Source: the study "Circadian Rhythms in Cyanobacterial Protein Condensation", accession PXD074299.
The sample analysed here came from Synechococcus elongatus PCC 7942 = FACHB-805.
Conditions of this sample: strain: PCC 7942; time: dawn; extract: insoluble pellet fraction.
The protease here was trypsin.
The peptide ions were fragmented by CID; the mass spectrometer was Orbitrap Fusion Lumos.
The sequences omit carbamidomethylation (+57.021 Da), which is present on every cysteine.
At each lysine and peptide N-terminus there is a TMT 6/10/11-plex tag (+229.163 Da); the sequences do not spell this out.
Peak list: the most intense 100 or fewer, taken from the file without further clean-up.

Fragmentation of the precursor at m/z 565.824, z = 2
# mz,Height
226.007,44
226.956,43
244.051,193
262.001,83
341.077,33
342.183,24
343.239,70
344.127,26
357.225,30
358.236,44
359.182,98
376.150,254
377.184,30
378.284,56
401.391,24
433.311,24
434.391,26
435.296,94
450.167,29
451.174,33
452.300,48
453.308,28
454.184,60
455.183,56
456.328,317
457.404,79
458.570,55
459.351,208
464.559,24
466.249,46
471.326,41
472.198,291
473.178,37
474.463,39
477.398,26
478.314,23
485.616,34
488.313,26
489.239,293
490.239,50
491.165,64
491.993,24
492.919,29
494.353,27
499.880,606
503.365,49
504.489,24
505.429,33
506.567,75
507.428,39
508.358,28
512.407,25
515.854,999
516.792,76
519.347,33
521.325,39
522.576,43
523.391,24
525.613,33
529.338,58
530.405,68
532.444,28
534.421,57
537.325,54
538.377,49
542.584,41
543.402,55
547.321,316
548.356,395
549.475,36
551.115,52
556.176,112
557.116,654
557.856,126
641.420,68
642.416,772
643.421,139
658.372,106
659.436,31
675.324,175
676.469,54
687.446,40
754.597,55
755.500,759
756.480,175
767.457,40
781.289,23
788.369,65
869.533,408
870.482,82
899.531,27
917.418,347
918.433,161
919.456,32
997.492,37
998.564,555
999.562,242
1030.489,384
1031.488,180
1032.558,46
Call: ILWLNEN
Posterior probability: 99%
Formula: C50[13C]4H84N11[15N]O14; Monoisotopic mass: 1129.6334 Da; Explained intensity: 35%; Bonds covered: 6 of 6; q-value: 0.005; Source protein: Probable small ribosomal subunit protein cS23 (mut3G, O05161); Protein positions: 21-27; Organism: Synechococcus elongatus; Precursor neutral mass: 1129.633 Da; Order not shown by the fragments: none
Fragment matches: y3 (376.150), b2 (456.328), y4-NH3 (472.198), y4 (489.239), y4+i (490.239), b3 (642.416), b3+i (643.421), y5 (675.324), b4 (755.500), y6 (788.369), b5 (869.533), b6 (998.564), b6+i (999.562)